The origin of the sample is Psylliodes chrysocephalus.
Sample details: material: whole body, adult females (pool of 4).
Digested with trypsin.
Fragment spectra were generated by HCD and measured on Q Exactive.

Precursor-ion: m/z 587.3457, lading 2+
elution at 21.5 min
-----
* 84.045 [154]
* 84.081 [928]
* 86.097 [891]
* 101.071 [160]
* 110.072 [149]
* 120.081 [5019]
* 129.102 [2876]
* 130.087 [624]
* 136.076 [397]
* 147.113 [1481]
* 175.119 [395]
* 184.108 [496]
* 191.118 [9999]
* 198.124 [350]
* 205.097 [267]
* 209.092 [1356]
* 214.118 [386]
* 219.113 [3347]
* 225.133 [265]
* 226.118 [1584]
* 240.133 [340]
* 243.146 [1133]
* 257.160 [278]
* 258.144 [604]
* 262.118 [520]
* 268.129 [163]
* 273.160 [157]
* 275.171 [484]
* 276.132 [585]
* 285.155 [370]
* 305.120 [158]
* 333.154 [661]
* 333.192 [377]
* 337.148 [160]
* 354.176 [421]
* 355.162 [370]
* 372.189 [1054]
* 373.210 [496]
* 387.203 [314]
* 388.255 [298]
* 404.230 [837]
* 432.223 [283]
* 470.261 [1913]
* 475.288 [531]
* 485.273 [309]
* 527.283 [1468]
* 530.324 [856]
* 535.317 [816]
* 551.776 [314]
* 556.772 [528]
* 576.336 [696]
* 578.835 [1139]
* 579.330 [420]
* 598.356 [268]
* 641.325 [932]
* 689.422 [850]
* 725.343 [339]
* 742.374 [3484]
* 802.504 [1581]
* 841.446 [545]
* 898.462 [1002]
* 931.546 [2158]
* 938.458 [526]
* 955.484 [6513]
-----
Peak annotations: 147.113 [y1] | 275.171 [y2] | 388.255 [y3] | 475.288 [y4] | 576.336 [y5] | 689.422 [y6] | 802.504 [y7] | 931.546 [y8] | 530.324 [y9^2] | 243.146 [b2] | 372.189 [b3] | 485.273 [b4] | 598.356 [b5] | 129.102 [y1-18] | 130.087 [y1-17] | 257.160 [y2-18] | 258.144 [y2-17] | 225.133 [b2-18] | 226.118 [b2-17] | 354.176 [b3-18] | 355.162 [b3-17] | 578.835 [p-17^2] | 84.045 [imm. E-18] | 84.081 [imm. K-17] | 86.097 [imm. L/I] | 101.071 [imm. Q]
Ranking: {"NKELLTSLQK": 0.99}
Mods: none
Error: +0.3 ppm
Explained intensity: 32%
Taxon: Psylliodes chrysocephalus
Order not shown by the fragments: none
Probable co-eluting peptide: AFGGVTNGPPEK (2+), giving 219.113 [b2] | 276.132 [b3] | 333.154 [b4] | 373.210 [y3] | 432.223 [b5] | 470.261 [y4] | 527.283 [y5] | 641.325 [y6] | 742.374 [y7] | 841.446 [y8] | 898.462 [y9] | 955.484 [y10]